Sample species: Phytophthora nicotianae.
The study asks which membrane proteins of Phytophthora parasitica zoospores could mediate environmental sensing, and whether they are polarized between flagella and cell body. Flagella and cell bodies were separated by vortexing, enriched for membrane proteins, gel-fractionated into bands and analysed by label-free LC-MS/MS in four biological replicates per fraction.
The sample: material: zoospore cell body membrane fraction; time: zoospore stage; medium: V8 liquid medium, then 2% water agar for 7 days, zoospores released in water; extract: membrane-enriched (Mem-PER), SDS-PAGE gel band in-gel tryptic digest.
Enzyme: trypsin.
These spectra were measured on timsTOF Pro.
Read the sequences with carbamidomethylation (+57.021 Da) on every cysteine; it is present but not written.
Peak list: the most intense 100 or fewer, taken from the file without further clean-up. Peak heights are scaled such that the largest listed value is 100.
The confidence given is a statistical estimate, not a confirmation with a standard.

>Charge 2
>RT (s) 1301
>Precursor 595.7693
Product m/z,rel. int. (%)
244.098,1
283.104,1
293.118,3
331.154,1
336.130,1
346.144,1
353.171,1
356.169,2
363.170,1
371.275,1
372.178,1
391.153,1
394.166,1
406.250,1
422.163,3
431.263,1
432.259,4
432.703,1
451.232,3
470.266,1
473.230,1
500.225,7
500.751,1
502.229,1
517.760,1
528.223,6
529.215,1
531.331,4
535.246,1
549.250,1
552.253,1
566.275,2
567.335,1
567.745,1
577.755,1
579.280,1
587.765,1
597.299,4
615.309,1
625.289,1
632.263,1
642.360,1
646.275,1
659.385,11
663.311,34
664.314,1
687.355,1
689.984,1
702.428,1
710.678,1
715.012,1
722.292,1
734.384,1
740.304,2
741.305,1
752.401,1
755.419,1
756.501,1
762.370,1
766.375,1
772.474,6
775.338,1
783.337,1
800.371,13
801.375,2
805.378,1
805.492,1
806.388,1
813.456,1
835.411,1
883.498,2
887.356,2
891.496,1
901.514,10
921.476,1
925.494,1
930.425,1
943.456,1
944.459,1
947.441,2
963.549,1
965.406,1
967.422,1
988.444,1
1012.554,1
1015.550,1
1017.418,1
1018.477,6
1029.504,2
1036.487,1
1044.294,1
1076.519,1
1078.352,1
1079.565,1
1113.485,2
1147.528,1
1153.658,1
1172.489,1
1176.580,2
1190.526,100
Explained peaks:
* 451.232 = y3
* 663.311 = y5
* 800.371 = y6
* 947.441 = y7
* 1018.477 = y8
* 528.223 = b5
* 740.304 = b7
* 722.292 = b7-H2O
* 500.225 = a5
* 1190.526 = parent
* 664.314 = y5 M+1
* 741.305 = b7 M+1
* 801.375 = y6 M+1
Possible sequences:
* GDAFHPDFER (prob. 99%)
Mods: none; Molecular formula: C53H71N15O17; Monoisotopic mass: 1189.5152 Da; Matched intensity: 62%; Backbone bonds with an ion: 5 of 9; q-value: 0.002; Specificity: one end was not made by the enzyme; Residues whose order the peaks leave open: G1-D2, P6-D7, F8-R10